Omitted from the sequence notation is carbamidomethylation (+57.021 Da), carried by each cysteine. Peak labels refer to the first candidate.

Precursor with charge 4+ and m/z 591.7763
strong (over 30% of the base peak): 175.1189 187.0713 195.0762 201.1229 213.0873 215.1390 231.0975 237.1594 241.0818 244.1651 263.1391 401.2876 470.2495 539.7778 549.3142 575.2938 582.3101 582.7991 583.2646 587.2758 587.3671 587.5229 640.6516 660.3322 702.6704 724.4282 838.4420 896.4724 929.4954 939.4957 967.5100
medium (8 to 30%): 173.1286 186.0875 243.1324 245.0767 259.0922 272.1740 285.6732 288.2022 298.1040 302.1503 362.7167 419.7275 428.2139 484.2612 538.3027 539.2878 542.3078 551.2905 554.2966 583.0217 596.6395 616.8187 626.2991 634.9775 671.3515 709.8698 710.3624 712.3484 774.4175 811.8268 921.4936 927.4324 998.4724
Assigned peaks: [(175.1189, "y1"), (187.0713, "internal EG"), (231.0975, "a2"), (241.0818, "b2-H2O"), (245.0767, "internal ED"), (259.0922, "b2"), (285.6732, "y4-NH3(2+)"), (288.2022, "y2"), (298.1040, "b3-H2O"), (362.7167, "y5(2+)"), (401.2876, "y3"), (484.2612, "y8(2+)"), (539.2878, "y9-H2O(2+)"), (539.7778, "y9-NH3(2+)"), (587.2758, "precursor-H2O(4+)"), (587.3671, "y4"), (587.5229, "precursor-NH3(4+)"), (616.8187, "y10(2+)"), (640.6516, "y16(3+)"), (660.3322, "y11(2+)"), (702.6704, "y18(3+)"), (709.8698, "y12(2+)"), (724.4282, "y5"), (811.8268, "b15-H2O(2+)"), (838.4420, "y14(2+)"), (896.4724, "y7"), (967.5100, "y8")]
Assignment: EEGEDEEKVSHQAGDHWLIR (near certain, 99%)
Formula: C100H150N30O37
Protein match: Major vault protein (MVP, Q14764)
Location: 341-360
Protein's organism: Homo sapiens
Observed mass: 2363.076 Da
Order not fixed by the main ion series: G3-E4, D5-E6, E7-K8, H11-Q12, G14-D15

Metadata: The sample analysed here came from Homo sapiens. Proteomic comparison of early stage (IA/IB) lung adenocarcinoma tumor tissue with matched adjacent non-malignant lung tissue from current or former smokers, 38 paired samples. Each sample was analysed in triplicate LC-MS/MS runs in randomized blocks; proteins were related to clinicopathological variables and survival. Sample conditions: material: lung tissue; clinical group: lung adenocarcinoma tumor; method: nanoLC-MS/MS, Q Exactive Plus, data-dependent, label-free. The method of fragmentation was HCD.